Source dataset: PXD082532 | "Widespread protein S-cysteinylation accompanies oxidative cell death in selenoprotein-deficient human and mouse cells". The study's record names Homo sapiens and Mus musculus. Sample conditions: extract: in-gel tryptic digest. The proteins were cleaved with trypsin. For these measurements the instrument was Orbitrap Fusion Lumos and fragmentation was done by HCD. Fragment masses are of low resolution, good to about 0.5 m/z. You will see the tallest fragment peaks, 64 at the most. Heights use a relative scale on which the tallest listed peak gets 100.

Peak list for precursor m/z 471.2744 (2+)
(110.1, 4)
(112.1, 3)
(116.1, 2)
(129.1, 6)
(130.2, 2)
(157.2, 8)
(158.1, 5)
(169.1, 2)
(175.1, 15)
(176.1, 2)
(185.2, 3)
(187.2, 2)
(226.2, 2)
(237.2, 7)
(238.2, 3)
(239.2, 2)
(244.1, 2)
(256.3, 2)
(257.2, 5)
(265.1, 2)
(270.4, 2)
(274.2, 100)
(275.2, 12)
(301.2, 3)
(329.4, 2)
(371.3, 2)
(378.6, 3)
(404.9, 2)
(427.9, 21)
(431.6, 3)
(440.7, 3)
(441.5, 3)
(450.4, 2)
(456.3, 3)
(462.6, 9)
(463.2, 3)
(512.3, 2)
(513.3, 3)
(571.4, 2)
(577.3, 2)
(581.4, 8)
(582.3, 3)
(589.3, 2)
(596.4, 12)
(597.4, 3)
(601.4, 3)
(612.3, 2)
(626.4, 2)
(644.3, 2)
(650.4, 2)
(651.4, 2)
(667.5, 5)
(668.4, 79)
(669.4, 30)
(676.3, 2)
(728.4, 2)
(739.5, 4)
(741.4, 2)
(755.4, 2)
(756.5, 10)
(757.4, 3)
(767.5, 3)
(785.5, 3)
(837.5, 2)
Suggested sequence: EGSPKPAKK (almost certain)
Modifications: none
Explained intensity: 55%
Bonds covered: 4 of 8
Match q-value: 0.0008
Protein: Cylicin-2 (Cylc2, A0A571BEE2)
Organism: Mus musculus
Peak annotations:
(110.1, 4) none
(112.1, 3) none
(116.1, 2) none
(129.1, 6) none
(130.2, 2) none
(157.2, 8) none
(158.1, 5) none
(169.1, 2) none
(175.1, 15) none
(176.1, 2) none
(185.2, 3) none
(187.2, 2) none
(226.2, 2) none
(237.2, 7) none
(238.2, 3) none
(239.2, 2) none
(244.1, 2) none
(256.3, 2) none
(257.2, 5) none
(265.1, 2) none
(270.4, 2) none
(274.2, 100) b3+
(275.2, 12) none
(301.2, 3) none
(329.4, 2) none
(371.3, 2) b4+
(378.6, 3) none
(404.9, 2) none
(427.9, 21) none
(431.6, 3) none
(440.7, 3) none
(441.5, 3) none
(450.4, 2) none
(456.3, 3) none
(462.6, 9) p-H2O++
(463.2, 3) none
(512.3, 2) none
(513.3, 3) none
(571.4, 2) none
(577.3, 2) none
(581.4, 8) none
(582.3, 3) none
(589.3, 2) none
(596.4, 12) b6+
(597.4, 3) b6+ M+1
(601.4, 3) none
(612.3, 2) none
(626.4, 2) none
(644.3, 2) none
(650.4, 2) none
(651.4, 2) none
(667.5, 5) b7+
(668.4, 79) y6+
(669.4, 30) y6+ M+1
(676.3, 2) none
(728.4, 2) none
(739.5, 4) none
(741.4, 2) none
(755.4, 2) none
(756.5, 10) none
(757.4, 3) none
(767.5, 3) a8+
(785.5, 3) none
(837.5, 2) none